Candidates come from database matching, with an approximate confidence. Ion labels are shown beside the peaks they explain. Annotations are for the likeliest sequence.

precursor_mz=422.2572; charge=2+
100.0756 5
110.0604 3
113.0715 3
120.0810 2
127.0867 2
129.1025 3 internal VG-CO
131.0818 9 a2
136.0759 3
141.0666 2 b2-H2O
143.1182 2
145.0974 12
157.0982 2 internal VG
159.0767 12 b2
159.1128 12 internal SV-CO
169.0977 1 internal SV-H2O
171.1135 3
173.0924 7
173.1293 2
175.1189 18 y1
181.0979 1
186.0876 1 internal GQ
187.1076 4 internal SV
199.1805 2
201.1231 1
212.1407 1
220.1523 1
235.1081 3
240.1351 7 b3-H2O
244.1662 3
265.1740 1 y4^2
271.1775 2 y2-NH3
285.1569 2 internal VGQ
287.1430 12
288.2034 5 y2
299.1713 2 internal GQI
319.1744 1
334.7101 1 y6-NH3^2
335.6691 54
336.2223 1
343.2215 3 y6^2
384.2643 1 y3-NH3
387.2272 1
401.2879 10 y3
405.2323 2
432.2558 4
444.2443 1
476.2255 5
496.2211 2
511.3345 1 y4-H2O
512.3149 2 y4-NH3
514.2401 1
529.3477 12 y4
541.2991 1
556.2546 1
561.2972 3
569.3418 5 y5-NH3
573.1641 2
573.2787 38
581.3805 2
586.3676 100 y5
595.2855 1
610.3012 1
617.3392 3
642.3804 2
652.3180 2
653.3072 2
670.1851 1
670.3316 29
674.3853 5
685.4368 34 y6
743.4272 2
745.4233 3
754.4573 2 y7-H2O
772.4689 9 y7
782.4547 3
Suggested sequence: ASVGQILR
Match probability: 99%
Alternative assignments: nothing close
Precursor mass error: +2.9 ppm
Explained intensity: 52%
Bond coverage: 7 of 7
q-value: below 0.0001
Protein: TonB-dependent receptor plug (Celly_0671, F0RBA3)
Organism: Cellulophaga lytica
Measured neutral mass: 842.500 Da

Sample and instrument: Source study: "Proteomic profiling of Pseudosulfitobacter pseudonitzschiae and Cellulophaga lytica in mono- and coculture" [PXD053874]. The study covers Cellulophaga lytica and Pseudosulfitobacter pseudonitzschiae. Recorded for this sample: material: cells from agar colonies; medium: RMAR agar (1.2% agar). Proteins were cut into peptides with trypsin. Acquisition: HCD on Orbitrap Exploris 480.